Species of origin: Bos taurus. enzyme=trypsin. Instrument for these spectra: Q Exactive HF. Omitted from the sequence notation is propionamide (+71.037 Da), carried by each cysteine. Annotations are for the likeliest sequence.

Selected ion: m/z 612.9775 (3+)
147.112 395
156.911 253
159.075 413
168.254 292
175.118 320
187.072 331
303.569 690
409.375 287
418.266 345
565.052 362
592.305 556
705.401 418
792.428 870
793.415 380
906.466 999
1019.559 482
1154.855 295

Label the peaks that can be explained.
147.112 -> y1 | 159.075 -> b2 | 187.072 -> internal GE | 418.266 -> y4 | 592.305 -> y5 | 705.401 -> y6 | 792.428 -> y7 | 906.466 -> y8 | 1019.559 -> y9

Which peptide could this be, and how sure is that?
GTGEMTQLLNSLCTAVK (almost certain, 99%)

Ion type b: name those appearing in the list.
b2.

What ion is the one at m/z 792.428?
For m/z 792.428, the assignment is y7: the last 7 residues (SLCTAVK), charge 1+.

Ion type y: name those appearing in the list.
y1, y4, y5, y6, y7, y8 and y9.

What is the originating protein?
Fructose-1,6-bisphosphatase 1 (FBP1, Q3SZB7), residues 27 to 43; it is shared, with other genes numbering 1.